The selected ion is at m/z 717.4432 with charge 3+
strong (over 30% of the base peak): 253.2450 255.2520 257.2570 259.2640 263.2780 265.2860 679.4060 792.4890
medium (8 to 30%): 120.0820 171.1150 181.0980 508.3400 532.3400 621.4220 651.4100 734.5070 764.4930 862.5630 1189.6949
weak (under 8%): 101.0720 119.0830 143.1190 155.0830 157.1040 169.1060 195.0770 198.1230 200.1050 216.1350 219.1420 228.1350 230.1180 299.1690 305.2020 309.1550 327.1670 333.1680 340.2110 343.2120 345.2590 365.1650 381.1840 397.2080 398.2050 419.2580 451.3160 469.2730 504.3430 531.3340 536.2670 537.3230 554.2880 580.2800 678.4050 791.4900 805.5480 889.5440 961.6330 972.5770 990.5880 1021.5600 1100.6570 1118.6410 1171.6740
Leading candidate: [TMTpro]-NLFIPTQAVGAIIGK[TMTpro]
Confidence in the match: 99%
Also possible: nothing close
PTMs: a TMTpro tag on the N-terminus and a TMTpro tag on K15 | Theoretical neutral mass: 2149.3120 Da | Mass error: -2.0 ppm | Bonds covered: 14 of 14 | Observed mass: 2149.308 Da | Residues whose order the peaks leave open: none
Fragment ions: Imm-Q (101.0720) | Imm-F (120.0820) | internal AVG (228.1350) | internal QAV (299.1690) | internal PTQ-H2O (309.1550) | internal PTQ (327.1670) | internal PTQA (398.2050) | b1 (419.2580) | y1 (451.3160) | a2 (504.3430) | y2 (508.3400) | b2 (532.3400) | internal PTQAVG (554.2880) | y3 (621.4220) | a3 (651.4100) | b3 (679.4060) | y4 (734.5070) | a4 (764.4930) | b4 (792.4890) | y5 (805.5480) | y6 (862.5630) | b5 (889.5440) | y7 (961.6330) | b6-H2O (972.5770) | b6 (990.5880) | b7 (1118.6410) | b8-H2O (1171.6740) | b8 (1189.6949)

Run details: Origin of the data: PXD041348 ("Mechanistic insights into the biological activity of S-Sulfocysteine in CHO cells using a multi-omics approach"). This one is from Cricetulus griseus. Sample conditions: run type: fraction series; strain: CHO-K1 GS; material: cells; extract: tryptic peptides, high pH reversed-phase fraction; fraction: fraction 4. Proteolytic enzyme: trypsin. The instrument was timsTOF Pro.